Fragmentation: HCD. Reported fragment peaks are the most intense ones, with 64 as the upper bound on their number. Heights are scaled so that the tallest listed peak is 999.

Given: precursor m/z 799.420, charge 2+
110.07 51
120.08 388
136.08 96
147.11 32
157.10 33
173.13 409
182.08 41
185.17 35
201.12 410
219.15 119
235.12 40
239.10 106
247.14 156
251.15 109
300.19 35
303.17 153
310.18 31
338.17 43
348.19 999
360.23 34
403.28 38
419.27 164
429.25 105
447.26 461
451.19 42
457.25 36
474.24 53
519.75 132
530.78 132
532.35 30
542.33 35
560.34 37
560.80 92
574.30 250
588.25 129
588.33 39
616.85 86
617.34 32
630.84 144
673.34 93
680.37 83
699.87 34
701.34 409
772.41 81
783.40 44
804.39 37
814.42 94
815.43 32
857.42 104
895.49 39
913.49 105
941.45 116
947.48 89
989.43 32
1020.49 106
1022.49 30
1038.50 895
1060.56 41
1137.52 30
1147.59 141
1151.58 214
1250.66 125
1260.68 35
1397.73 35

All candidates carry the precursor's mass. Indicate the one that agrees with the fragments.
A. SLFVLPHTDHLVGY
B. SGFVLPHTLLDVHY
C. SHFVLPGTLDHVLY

Final answer: A, SLFVLPHTDHLVGY.

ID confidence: 0.99
Fragment assignments: 182.08: y1 +Y, 239.10: y2 +G, 338.17: y3 +V, 804.39: y7, 941.45: y8 +H, 1038.50: y9 +P, 519.75: y9^2, 1151.58: y10 +L, 1250.66: y11 +V, 1397.73: y12 +F, 201.12: b2 +SL, 348.19: b3 +F, 447.26: b4 +V, 560.34: b5 +L, 1147.59: b10, 574.30: b10^2, 1260.68: b11 +L, 630.84: b11^2, 680.37: b12^2 +V, 1020.49: y9-H2O, 429.25: b4-H2O, 542.33: b5-H2O, 173.13: a2, 419.27: a4, 157.10: internal VG, 219.15: internal FV-CO, 235.12: internal PH, 247.14: internal FV, 251.15: internal HL, 360.23: internal LFV, 451.19: internal PHTD, 588.25: internal PHTDH, 701.34: internal PHTDHL, 110.07: H immonium, 120.08: F immonium, 136.08: Y immonium